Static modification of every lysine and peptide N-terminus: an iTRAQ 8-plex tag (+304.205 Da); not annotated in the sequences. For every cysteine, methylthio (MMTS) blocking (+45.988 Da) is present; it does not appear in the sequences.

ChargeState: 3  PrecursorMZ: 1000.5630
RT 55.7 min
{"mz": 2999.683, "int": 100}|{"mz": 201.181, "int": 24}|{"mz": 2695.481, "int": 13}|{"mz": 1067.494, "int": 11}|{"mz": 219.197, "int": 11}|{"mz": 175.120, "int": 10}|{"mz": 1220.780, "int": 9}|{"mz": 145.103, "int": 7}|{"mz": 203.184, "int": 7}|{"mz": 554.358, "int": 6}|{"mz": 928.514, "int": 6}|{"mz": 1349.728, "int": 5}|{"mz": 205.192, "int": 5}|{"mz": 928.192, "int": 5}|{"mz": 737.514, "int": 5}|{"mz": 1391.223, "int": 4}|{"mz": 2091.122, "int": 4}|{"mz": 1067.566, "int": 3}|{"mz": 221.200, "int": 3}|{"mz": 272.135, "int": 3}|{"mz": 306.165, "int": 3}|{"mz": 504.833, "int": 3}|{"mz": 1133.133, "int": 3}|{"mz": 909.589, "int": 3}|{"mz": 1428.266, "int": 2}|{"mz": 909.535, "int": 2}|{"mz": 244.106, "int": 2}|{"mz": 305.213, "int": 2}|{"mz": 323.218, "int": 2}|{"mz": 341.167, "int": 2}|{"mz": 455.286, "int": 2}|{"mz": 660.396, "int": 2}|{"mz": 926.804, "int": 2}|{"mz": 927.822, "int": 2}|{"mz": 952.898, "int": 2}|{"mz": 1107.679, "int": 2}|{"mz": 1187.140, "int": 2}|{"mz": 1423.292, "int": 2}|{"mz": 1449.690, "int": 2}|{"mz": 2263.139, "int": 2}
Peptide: KGDVVIVLTGWRPGSGFTNTMR, 0.90
Modified residues: only the fixed ones; Calculated mass: 2998.6636 Da; Intensity explained: 54%; Bond coverage: 7 of 21; Order not fixed by the main ion series: G2-D3, V7-R12, P13-T20
Identified fragments:
{"mz": 2999.683, "int": 100} parent|{"mz": 201.181, "int": 24} none|{"mz": 2695.481, "int": 13} none|{"mz": 1067.494, "int": 11} y10|{"mz": 219.197, "int": 11} none|{"mz": 175.120, "int": 10} y1|{"mz": 1220.780, "int": 9} b6|{"mz": 145.103, "int": 7} none|{"mz": 203.184, "int": 7} none|{"mz": 554.358, "int": 6} b5++|{"mz": 928.514, "int": 6} none|{"mz": 1349.728, "int": 5} none|{"mz": 205.192, "int": 5} none|{"mz": 928.192, "int": 5} none|{"mz": 737.514, "int": 5} b1|{"mz": 1391.223, "int": 4} none|{"mz": 2091.122, "int": 4} y19|{"mz": 1067.566, "int": 3} none|{"mz": 221.200, "int": 3} none|{"mz": 272.135, "int": 3} none|{"mz": 306.165, "int": 3} y2|{"mz": 504.833, "int": 3} none|{"mz": 1133.133, "int": 3} none|{"mz": 909.589, "int": 3} none|{"mz": 1428.266, "int": 2} none|{"mz": 909.535, "int": 2} none|{"mz": 244.106, "int": 2} none|{"mz": 305.213, "int": 2} tag ion|{"mz": 323.218, "int": 2} none|{"mz": 341.167, "int": 2} none|{"mz": 455.286, "int": 2} b3++|{"mz": 660.396, "int": 2} none|{"mz": 926.804, "int": 2} none|{"mz": 927.822, "int": 2} none|{"mz": 952.898, "int": 2} none|{"mz": 1107.679, "int": 2} none|{"mz": 1187.140, "int": 2} none|{"mz": 1423.292, "int": 2} none|{"mz": 1449.690, "int": 2} y13-NH3|{"mz": 2263.139, "int": 2} y21

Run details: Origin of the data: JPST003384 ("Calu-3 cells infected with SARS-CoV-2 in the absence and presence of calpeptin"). The specimen is from Homo sapiens. The sample: strain: Calu-3; material: cells. Proteins were subjected to digestion with trypsin. Acquisition was done on TripleTOF 5600.